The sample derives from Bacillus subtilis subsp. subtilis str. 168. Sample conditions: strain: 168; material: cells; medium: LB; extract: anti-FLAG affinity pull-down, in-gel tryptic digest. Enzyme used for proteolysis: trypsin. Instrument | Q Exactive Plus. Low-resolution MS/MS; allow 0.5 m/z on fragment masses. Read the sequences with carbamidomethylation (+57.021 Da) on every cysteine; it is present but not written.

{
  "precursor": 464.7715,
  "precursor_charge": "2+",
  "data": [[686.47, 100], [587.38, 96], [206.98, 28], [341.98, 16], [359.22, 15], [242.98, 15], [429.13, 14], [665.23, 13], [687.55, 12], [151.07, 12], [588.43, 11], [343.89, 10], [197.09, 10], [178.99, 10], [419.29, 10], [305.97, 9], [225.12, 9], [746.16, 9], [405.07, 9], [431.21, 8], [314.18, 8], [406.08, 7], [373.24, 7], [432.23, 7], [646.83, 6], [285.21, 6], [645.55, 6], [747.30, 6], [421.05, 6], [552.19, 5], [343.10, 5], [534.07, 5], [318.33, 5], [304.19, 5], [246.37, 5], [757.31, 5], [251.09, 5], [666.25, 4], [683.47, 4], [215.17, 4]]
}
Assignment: [+42.0106]-EAVDLLVK
Match probability: 80%
Runners-up: n/a
Neutral mass: 927.528 Da
Fragment matches: y6 at 686.47, y5 at 587.38, b3 at 341.98, y3 at 359.22, b2 at 242.98, a4 at 429.13, b6-H2O at 665.23, y6 M+1 at 687.55, y5 M+1 at 588.43, y6^2 at 343.89, b2-H2O at 225.12, a3 at 314.18, b5-H2O at 552.19, y2 at 246.37, y7 at 757.31, b6-H2O M+1 at 666.25, b6 at 683.47, a2 at 215.17